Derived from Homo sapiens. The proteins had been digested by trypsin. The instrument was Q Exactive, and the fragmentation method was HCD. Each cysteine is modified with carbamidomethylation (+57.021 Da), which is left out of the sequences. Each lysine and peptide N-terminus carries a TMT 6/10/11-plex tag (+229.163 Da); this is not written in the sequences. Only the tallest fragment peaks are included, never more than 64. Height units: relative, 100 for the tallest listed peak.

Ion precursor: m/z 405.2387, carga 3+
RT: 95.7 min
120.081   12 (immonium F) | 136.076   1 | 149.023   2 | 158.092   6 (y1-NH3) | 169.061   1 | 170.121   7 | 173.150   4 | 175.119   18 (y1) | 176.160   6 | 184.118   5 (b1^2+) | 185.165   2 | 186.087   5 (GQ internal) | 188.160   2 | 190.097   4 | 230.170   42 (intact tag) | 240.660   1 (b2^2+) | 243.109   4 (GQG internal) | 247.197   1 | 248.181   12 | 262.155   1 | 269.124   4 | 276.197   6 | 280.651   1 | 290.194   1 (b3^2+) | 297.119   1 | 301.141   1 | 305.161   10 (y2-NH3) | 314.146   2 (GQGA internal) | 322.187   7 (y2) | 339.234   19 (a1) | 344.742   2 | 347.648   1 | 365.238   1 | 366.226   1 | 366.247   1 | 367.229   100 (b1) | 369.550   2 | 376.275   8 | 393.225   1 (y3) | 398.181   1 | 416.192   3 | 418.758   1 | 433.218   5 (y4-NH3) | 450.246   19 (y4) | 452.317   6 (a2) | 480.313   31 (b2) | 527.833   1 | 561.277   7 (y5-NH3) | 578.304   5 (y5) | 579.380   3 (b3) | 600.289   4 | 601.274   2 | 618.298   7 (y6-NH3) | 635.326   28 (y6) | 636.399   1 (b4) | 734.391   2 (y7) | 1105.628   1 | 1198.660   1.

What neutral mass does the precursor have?
1212.694 Da = 3 × (m/z − 1.00728).

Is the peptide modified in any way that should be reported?
No modification to report.

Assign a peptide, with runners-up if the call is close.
{"HLVGQGAFR": 0.99}

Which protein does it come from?
GH3 domain-containing protein (GHDC, Q8N2G8), residues 485 to 493.

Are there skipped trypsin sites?
No missed sites.

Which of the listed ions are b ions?
b1, b2, b3 and b4.

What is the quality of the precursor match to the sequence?
The calculated value is m/z 405.2383, and the resulting error is +1.0 ppm.